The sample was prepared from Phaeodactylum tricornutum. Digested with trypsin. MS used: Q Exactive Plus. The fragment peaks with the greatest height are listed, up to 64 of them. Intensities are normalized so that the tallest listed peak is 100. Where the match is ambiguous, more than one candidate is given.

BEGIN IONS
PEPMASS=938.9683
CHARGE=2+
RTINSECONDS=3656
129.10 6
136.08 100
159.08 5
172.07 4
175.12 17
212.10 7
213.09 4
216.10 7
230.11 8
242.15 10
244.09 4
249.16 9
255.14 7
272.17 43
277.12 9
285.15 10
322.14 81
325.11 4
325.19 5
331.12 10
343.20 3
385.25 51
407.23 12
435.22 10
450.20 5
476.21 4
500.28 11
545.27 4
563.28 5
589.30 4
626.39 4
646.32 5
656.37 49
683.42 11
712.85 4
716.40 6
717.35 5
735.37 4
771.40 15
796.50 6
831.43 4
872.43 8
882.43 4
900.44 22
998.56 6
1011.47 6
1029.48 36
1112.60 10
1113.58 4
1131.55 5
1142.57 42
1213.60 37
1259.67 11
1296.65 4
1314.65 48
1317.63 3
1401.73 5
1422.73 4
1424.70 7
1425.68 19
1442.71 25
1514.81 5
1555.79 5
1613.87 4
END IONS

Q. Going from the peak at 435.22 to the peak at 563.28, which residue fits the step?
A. A gap of 128.06 fits glutamine (Q), residue mass 128.06.

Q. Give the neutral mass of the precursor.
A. From (m/z − 1.00728) × 2 we get 1875.922 Da.

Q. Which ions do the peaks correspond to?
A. y1 175.12 | y2 272.17 | y3 385.25 | y4 500.28 | y6 656.37 | y7 771.40 | y8 900.44 | y9 1029.48 | y10 1142.57 | y11 1213.60 | y12 1314.65 | y13 1442.71 | y14 1555.79 | b2 159.08 | b3 322.14 | b4 435.22 | b5 563.28 | b7 735.37 | y2-NH3 255.14 | y8-H2O 882.43 | y9-H2O 1011.47 | y12-H2O 1296.65 | y13-H2O 1424.70 | y13-NH3 1425.68 | y13-H2O++ 712.85 | b5-H2O 545.27 | b6-H2O 646.32 | b7-H2O 717.35 | a4 407.23 | int QT-H2O 212.10 | int QT 230.11 | int IQ 242.15 | int IQT-H2O 325.19 | int IQT 343.20 | imm. Y 136.08

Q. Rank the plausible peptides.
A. TGYIQTALEEDGVDIPR - confident

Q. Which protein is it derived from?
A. Oxidoreductase FAD/NAD(P)-binding domain-containing protein (PTTT1_LOCUS20174, A0A8J9SUX6), residues 199 to 215.

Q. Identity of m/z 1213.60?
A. mz=1213.60; ion=y11; description=the last 11 residues (ALEEDGVDIPR), charge 1+

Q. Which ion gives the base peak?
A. At m/z 136.08: imm. Y, corresponding to the immonium ion of tyrosine.